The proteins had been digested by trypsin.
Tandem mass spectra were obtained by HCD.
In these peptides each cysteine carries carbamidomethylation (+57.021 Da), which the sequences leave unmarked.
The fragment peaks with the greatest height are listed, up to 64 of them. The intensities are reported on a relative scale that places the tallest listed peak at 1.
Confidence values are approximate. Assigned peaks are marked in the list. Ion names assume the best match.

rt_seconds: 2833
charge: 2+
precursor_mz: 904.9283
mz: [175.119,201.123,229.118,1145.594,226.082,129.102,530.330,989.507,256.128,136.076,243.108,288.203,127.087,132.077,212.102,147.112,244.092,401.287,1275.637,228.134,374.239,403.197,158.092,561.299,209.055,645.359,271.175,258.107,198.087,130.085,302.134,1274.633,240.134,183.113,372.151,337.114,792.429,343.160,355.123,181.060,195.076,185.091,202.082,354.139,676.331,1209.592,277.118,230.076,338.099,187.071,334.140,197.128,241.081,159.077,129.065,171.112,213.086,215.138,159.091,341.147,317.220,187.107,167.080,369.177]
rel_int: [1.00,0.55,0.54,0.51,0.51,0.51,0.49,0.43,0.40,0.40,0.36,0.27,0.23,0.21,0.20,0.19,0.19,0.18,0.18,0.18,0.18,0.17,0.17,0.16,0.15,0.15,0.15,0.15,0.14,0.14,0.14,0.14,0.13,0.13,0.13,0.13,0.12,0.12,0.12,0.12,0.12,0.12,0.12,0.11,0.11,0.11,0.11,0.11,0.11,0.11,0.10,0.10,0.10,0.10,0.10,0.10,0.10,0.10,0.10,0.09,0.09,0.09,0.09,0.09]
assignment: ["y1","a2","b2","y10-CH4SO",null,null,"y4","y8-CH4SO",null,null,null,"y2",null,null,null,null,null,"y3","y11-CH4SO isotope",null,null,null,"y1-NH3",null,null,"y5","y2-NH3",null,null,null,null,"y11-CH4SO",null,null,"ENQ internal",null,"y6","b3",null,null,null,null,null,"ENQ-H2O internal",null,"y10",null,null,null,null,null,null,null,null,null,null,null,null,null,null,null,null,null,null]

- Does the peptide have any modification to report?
  Yes - oxidation on M8.

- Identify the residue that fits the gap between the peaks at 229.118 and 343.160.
  The gap equals 114.042 and corresponds to asparagine (N), which has a residue mass of 114.043.

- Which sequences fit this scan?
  {"VENQEGVM[Oxidation]NFDEILR": 0.99}